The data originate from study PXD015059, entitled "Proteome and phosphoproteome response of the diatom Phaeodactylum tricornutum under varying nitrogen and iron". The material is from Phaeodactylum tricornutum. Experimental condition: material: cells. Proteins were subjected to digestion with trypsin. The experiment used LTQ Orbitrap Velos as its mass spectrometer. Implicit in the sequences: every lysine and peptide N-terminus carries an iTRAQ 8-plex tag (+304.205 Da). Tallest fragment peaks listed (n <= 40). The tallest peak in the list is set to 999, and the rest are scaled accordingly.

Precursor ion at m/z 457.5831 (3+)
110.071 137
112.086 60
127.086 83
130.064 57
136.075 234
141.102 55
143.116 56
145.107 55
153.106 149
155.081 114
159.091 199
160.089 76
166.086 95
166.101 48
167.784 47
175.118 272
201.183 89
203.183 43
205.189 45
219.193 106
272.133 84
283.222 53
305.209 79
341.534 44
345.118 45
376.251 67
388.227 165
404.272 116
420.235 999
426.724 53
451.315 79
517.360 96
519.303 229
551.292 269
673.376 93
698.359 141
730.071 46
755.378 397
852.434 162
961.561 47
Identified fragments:
420.235,b1
755.378,y6
175.118,y1
551.292,y4
136.075,imm(Y)
519.303,b2
388.227,y3
852.434,y7
698.359,y5
155.081,internal PG
673.376,b4
272.133,y2-NH3
127.086,internal PG-CO
305.209,intact tag
112.086,imm(R-NH3)
426.724,y7^2+
Rank 1: DVPGFYVNR
Estimated probability: 99%
Next best: none
Formula: C56[13C]7H95N16[15N]O17; Explained intensity: 65%; Backbone bonds with an ion: 7 of 8; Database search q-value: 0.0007; Protein's organism: Phaeodactylum tricornutum; Neutral mass: 1369.727 Da